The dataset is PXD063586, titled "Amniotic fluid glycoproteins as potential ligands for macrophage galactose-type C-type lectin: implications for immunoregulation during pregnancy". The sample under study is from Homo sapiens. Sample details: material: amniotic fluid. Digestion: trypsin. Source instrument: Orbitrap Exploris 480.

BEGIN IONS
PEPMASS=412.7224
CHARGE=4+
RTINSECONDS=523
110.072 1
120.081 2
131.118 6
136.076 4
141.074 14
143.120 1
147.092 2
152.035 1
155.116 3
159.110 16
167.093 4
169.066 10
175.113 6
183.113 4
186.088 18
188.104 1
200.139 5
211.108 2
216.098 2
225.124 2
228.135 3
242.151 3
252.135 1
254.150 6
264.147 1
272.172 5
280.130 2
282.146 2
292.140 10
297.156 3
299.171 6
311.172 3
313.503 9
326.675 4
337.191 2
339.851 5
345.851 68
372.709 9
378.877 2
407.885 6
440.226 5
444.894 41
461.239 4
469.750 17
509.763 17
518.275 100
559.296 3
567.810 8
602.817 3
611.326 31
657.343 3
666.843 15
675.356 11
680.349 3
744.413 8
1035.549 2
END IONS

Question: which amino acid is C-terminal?
R (arginine).

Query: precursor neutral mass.
1646.860 Da, the result of (m/z minus 1.00728) times 4.

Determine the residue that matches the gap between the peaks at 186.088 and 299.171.
For a gap of 113.083, the match is leucine or isoleucine (L/I), with residue mass 113.084.

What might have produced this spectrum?
1) ANLQSVPH(cam)ASASRPR, 90%

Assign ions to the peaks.
272.172 y2+, 337.191 y6++, 744.413 y7+, 372.709 y7++, 469.750 y8++, 313.503 y8+++, 1035.549 y9+, 518.275 y9++, 345.851 y9+++, 567.810 y10++, 378.877 y10+++, 611.326 y11++, 407.885 y11+++, 675.356 y12++, 186.088 b2+, 299.171 b3+, 461.239 y8-NH3++, 509.763 y9-NH3++, 559.296 y10-NH3++, 602.817 y11-NH3++, 666.843 y12-NH3++, 282.146 b3-NH3+, 188.104 int QS-CO, 200.139 int NL-CO, 216.098 int QS, 228.135 int NL, 242.151 int LQ, 264.147 int PH(cam)-CO, 292.140 int PH(cam), 110.072 H immonium

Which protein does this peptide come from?
Apolipoprotein L1 (APOL1, O14791), residues 291 to 305.